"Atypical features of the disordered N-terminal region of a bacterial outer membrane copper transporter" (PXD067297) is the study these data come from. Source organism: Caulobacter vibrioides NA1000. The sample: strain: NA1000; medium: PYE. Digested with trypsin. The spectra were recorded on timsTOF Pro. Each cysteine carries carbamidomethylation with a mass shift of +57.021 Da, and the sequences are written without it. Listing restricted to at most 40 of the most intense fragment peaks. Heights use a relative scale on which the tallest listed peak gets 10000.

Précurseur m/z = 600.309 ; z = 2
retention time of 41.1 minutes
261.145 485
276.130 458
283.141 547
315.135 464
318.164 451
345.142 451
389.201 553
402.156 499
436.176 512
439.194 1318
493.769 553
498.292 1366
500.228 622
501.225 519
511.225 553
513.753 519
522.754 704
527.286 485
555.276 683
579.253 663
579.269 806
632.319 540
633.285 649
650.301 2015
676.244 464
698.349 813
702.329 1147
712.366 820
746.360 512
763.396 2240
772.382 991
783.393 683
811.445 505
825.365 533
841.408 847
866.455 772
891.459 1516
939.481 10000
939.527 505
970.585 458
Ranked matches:
* LVGLDPDTAGLE (65%)
* none of these (35%)
Fragment assignments: y2 = 261.145; y3 = 318.164; DTAG internal = 345.142; y4 = 389.201; b5 = 498.292; PDTAGL internal = 555.276; y7 = 702.329; b10 = 939.481